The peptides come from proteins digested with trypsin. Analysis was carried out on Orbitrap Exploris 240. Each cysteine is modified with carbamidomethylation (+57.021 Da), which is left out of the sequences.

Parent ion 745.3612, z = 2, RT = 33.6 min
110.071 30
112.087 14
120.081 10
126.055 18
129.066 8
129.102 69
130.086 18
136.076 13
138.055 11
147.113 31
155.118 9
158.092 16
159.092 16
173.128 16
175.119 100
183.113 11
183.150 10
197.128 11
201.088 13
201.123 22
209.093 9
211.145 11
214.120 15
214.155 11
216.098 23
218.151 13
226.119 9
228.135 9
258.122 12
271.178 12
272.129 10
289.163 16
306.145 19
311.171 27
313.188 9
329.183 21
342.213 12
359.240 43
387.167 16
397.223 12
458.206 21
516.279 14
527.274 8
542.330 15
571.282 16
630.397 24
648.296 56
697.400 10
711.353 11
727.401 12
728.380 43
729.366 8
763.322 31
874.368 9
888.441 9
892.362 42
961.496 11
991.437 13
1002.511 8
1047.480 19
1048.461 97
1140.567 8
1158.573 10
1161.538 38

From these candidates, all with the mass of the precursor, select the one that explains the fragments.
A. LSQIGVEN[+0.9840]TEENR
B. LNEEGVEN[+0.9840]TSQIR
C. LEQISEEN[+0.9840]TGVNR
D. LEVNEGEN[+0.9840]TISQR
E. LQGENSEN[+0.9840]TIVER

A fits best. The number of matched b and y ions is 11 for A, 2 for B, 2 for C, 1 for D and 1 for E.

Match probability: 0.99
Ion assignments:
- immonium R-NH3, 112.09
- y1-NH3, 158.09
- a2, 173.13
- y1, 175.12
- b2-H2O, 183.11
- b2, 201.12
- SQ internal, 216.10
- y2, 289.16
- b3-H2O, 311.17
- b3, 329.18
- y5, 648.30
- b7, 727.40
- y6, 763.32
- y7, 892.36
- y8, 991.44
- y9, 1048.46
- y10, 1161.54